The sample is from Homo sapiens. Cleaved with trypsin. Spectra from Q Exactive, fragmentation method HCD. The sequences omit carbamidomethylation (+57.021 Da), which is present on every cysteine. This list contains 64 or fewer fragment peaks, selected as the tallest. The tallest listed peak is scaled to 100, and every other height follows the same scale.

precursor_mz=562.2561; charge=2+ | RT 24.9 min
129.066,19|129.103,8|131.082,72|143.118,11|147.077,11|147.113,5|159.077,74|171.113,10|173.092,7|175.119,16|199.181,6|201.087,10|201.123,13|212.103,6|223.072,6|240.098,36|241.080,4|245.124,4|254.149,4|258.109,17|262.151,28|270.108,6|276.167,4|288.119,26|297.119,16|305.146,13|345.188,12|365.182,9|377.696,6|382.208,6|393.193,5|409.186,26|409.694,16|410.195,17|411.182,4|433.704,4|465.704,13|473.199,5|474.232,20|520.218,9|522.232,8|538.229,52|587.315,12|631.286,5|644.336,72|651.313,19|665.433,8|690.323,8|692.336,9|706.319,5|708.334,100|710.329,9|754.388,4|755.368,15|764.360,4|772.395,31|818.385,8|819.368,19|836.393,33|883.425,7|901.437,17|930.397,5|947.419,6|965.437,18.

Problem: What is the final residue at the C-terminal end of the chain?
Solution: R = arginine.

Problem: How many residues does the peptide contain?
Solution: 10 residues.

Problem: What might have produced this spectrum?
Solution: SAEQGLEM(ox)SR
P(correct): 0.99

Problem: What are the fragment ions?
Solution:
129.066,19 ?|129.103,8 ?|131.082,72 a2|143.118,11 int. GL-CO|147.077,11 ?|147.113,5 ?|159.077,74 b2|171.113,10 int. GL|173.092,7 int. AE-CO|175.119,16 y1|199.181,6 ?|201.087,10 int. AE|201.123,13 ?|212.103,6 ?|223.072,6 ?|240.098,36 int. EQ-H2O|241.080,4 ?|245.124,4 y2-NH3|254.149,4 ?|258.109,17 int. EQ|262.151,28 y2|270.108,6 b3-H2O|276.167,4 ?|288.119,26 b3|297.119,16 ?|305.146,13 ?|345.188,12 y3-CH4SO|365.182,9 ?|377.696,6 ?|382.208,6 ?|393.193,5 ?|409.186,26 y3|409.694,16 y7-H2O^2|410.195,17 ?|411.182,4 ?|433.704,4 ?|465.704,13 ?|473.199,5 b5|474.232,20 y4-CH4SO|520.218,9 y4-H2O|522.232,8 ?|538.229,52 y4|587.315,12 y5-CH4SO|631.286,5 ?|644.336,72 y6-CH4SO|651.313,19 y5|665.433,8 ?|690.323,8 y6-H2O|692.336,9 ?|706.319,5 ?|708.334,100 y6|710.329,9 ?|754.388,4 ?|755.368,15 ?|764.360,4 ?|772.395,31 y7-CH4SO|818.385,8 y7-H2O|819.368,19 y7-NH3|836.393,33 y7|883.425,7 ?|901.437,17 y8-CH4SO|930.397,5 ?|947.419,6 y8-H2O|965.437,18 y8.

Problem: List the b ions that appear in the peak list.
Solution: b2, b3 and b5.